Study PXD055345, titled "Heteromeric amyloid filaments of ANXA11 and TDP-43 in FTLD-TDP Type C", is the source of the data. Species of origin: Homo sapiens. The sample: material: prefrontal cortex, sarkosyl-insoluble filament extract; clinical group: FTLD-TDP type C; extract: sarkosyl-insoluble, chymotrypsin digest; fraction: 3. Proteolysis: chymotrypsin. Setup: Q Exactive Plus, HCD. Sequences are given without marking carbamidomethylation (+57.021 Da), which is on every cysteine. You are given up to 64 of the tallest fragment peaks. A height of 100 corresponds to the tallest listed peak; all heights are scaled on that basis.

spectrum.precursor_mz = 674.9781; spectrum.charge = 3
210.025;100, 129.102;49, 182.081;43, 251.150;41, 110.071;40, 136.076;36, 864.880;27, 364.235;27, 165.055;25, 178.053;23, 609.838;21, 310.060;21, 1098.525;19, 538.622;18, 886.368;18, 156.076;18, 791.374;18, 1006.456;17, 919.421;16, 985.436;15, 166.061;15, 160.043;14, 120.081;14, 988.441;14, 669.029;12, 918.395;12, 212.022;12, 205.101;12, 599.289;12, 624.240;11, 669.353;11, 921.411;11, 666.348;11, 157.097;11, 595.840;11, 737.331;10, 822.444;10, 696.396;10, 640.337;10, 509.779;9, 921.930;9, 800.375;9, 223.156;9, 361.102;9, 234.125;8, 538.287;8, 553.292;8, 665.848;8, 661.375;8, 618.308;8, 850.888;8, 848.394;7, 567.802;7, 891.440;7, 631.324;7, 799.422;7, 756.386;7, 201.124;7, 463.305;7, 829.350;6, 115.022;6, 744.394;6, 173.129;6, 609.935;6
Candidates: {"TMSRSLDGASVNENHEIY": 0.90}
Mods: none
Molecular formula: C83H131N25O32S
Error: +0.6 ppm
Intensity explained: 27%
Cleavages seen: 8 of 17
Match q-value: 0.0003
Matched peaks:
210.025;100 <?>, 129.102;49 <?>, 182.081;43 <y1>, 251.150;41 <?>, 110.071;40 <H immonium>, 136.076;36 <Y immonium>, 864.880;27 <b16(2+)>, 364.235;27 <?>, 165.055;25 <?>, 178.053;23 <?>, 609.838;21 <?>, 310.060;21 <?>, 1098.525;19 <?>, 538.622;18 <?>, 886.368;18 <?>, 156.076;18 <?>, 791.374;18 <b7>, 1006.456;17 <b10>, 919.421;16 <b9>, 985.436;15 <?>, 166.061;15 <?>, 160.043;14 <?>, 120.081;14 <?>, 988.441;14 <b10-H2O>, 669.029;12 <?>, 918.395;12 <y7>, 212.022;12 <?>, 205.101;12 <a2>, 599.289;12 <?>, 624.240;11 <?>, 669.353;11 <?>, 921.411;11 <b17(2+)>, 666.348;11 <?>, 157.097;11 <?>, 595.840;11 <?>, 737.331;10 <?>, 822.444;10 <?>, 696.396;10 <?>, 640.337;10 <?>, 509.779;9 <?>, 921.930;9 <?>, 800.375;9 <b15(2+)>, 223.156;9 <?>, 361.102;9 <?>, 234.125;8 <?>, 538.287;8 <?>, 553.292;8 <?>, 665.848;8 <?>, 661.375;8 <?>, 618.308;8 <?>, 850.888;8 <?>, 848.394;7 <b8>, 567.802;7 <?>, 891.440;7 <a9>, 631.324;7 <?>, 799.422;7 <?>, 756.386;7 <?>, 201.124;7 <?>, 463.305;7 <?>, 829.350;6 <?>, 115.022;6 <?>, 744.394;6 <?>, 173.129;6 <?>, 609.935;6 <?>